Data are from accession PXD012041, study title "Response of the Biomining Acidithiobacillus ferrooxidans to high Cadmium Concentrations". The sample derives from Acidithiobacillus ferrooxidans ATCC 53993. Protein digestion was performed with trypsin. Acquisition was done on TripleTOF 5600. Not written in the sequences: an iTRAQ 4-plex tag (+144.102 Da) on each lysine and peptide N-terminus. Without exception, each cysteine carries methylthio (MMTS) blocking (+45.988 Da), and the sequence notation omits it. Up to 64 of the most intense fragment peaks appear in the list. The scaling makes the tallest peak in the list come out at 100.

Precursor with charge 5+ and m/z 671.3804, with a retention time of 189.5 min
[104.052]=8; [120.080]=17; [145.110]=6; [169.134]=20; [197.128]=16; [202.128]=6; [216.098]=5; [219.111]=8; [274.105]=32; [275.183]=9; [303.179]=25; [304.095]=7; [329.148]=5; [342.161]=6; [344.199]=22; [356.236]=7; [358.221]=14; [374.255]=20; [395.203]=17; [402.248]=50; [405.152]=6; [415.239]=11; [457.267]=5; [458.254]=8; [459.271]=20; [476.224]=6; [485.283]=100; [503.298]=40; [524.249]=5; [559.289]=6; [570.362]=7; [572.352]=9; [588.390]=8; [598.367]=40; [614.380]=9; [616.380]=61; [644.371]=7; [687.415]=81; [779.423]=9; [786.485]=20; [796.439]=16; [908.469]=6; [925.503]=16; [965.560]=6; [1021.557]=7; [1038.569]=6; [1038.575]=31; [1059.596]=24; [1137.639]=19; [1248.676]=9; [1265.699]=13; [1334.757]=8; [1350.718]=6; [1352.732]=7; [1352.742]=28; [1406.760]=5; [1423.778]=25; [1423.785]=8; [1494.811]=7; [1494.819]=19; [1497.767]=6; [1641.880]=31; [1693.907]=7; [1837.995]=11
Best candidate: GTVTLAVTGDMVLLPVFAASQVLEKEGYR (99%)
Precursor mass error: +8.9 ppm
Share of listed intensity explained: 79%
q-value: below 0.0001
Protein: Phosphoketolase (DN052_07850, A0A2W1K3I8)
Organism: Acidithiobacillus ferrooxidans
Neutral mass: 3351.866 Da
Order taken from the database: T8-D10, M11-L14, P15-V16, G27-R29
Identified fragments: {"y3": 395.20, "y4": 524.25, "y5": 796.44, "y6": 925.50, "y7": 1038.57, "y8": 1137.64, "y9": 1265.70, "y10": 1352.73, "y11": 1423.78, "y12": 1494.81, "y13": 1641.88, "y15": 1838.00, "b1": 202.13, "b2": 303.18, "b3": 402.25, "b4": 503.30, "b5": 616.38, "b6": 687.42, "b7": 786.49, "b10": 1059.60, "y5-NH3": 779.42, "y6-NH3": 908.47, "y7-NH3": 1021.56, "y9-NH3": 1248.68, "y11-NH3": 1406.76, "b4-H2O": 485.28, "b5-H2O": 598.37, "a2": 275.18, "a3": 374.26, "int. PV-CO": 169.13, "int. PV": 197.13, "int. SQ": 216.10, "int. FA": 219.11, "int. TGD": 274.11, "int. GDM": 304.10, "int. MVL": 344.20, "int. KEG": 459.27, "int. LEKE": 644.37, "imm. M": 104.05, "imm. F": 120.08, "intact tag": 145.11}